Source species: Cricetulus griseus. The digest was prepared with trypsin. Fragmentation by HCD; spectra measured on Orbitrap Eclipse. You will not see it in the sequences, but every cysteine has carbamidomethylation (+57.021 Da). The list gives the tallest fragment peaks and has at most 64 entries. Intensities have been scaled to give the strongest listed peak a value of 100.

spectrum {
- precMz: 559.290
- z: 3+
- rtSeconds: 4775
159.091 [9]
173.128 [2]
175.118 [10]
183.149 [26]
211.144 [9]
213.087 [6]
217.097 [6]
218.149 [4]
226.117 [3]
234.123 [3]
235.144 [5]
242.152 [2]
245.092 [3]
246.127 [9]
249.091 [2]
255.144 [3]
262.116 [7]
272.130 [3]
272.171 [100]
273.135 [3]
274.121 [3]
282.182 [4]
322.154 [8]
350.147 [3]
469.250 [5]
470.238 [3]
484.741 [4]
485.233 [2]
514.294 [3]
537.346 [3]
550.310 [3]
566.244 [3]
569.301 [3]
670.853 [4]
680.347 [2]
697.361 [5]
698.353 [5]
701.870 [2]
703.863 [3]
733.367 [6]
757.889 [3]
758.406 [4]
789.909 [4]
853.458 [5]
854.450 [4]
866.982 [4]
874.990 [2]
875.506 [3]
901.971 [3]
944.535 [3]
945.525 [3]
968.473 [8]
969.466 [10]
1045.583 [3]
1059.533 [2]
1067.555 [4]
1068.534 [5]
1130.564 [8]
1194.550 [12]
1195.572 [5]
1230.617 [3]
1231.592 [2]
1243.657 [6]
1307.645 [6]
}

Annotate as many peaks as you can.
175.118 y1, 272.171 y2, 733.367 y12^2, 789.909 y13^2, 211.144 b2, 282.182 b3, 537.346 b5, 944.535 b8, 1045.583 b9, 255.144 y2-NH3, 514.294 b9-H2O^2, 183.149 a2, 213.087 int. PD, 249.091 int. TM[Oxidation]

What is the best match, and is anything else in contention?
PLAVRPFYTM[Oxidation]PDPR
Confidence: 99%

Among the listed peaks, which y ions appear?
y1, y2, y12 and y13.

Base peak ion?
m/z 272.171, ion y2, the last 2 residues (PR), charge 1+.

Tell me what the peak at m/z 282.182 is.
mz=282.182; ion=b3; description=the first 3 residues (PLA), charge 1+